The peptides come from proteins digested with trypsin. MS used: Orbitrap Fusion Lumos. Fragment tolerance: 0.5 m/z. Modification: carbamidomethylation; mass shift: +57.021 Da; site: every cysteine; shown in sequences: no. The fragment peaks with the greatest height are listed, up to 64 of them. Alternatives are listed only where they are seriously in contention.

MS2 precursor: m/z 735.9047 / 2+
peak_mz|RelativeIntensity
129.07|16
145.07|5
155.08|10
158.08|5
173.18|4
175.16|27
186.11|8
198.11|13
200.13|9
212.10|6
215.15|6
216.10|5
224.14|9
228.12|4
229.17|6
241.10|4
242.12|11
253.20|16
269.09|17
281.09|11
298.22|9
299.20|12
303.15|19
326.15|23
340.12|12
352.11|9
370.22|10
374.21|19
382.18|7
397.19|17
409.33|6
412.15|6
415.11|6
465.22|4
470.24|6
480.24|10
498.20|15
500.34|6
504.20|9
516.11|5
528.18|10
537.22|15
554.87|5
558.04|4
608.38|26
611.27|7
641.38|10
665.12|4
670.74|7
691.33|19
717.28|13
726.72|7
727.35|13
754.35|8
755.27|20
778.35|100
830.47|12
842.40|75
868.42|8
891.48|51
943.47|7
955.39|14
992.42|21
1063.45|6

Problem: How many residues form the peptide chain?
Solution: 12 amino acid residues.

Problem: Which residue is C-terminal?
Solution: Arginine (R).

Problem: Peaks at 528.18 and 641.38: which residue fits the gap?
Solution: Between the peaks lies a gap of 113.20, matching leucine or isoleucine (L/I), for which the residue mass is 113.08.

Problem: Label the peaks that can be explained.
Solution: 175.16 is y1 | 303.15 is y2 | 504.20 is y4 | 717.28 is y6 | 830.47 is y7 | 943.47 is y8 | 528.18 is b4 | 641.38 is b5 | 754.35 is b6 | 868.42 is b7 | 158.08 is y1-NH3 | 253.20 is b2-NH3 | 382.18 is b3-NH3 | 1063.45 is b9-H2O | 242.12 is a2 | 500.34 is a4

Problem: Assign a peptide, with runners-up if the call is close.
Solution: LREELINVNSQR
Certainty: firm

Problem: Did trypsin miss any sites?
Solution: Missed cleavages: 1; C-terminal to R2.